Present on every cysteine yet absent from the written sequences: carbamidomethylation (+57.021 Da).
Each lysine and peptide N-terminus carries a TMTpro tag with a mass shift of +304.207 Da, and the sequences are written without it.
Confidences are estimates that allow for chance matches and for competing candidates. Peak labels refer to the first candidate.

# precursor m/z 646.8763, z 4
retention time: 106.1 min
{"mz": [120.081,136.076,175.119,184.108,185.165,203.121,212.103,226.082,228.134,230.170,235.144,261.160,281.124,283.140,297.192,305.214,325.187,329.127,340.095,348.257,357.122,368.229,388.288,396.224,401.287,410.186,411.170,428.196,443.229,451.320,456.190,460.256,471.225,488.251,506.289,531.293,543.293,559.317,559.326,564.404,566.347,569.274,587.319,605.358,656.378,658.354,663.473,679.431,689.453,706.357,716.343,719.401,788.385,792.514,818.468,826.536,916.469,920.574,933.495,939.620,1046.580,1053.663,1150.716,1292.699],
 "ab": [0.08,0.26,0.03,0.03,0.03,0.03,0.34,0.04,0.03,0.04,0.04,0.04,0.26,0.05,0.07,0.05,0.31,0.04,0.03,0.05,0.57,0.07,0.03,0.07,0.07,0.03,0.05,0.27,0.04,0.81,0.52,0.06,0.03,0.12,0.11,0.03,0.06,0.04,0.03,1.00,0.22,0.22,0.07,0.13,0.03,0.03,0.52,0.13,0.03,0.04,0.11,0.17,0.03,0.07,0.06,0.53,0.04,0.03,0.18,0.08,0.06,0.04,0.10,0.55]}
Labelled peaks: 451.320 = y1+, 566.347 = y2+, 679.431 = y3+, 792.514 = y4+, 920.574 = y5+, 506.289 = b2+, 605.358 = b3+, 719.401 = b4+, 818.468 = b5+, 933.495 = b6+, 1046.580 = b7+, 916.469 = b6-NH3+, 120.081 = imm. F, 305.214 = tag ion
Peptide: SNVNVDLAFSTLVQLIDK (99%)
Modified residues: only the fixed ones; Calculated mass: 2583.4769 Da; Cleavages seen: 11 of 17; Observed mass: 2583.476 Da; Stretches of unproven order: S1-N2, A8-V13

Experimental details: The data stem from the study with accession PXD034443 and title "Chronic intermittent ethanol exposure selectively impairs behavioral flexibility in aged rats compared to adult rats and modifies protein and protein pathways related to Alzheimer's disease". Organism of origin: Rattus norvegicus. Sample details: material: hippocampus; time: aged (70 weeks old at start); tmt mix: ethanol gavage and water gavage rats; fraction: 16. Protease: trypsin. Recorded on Q Exactive HF.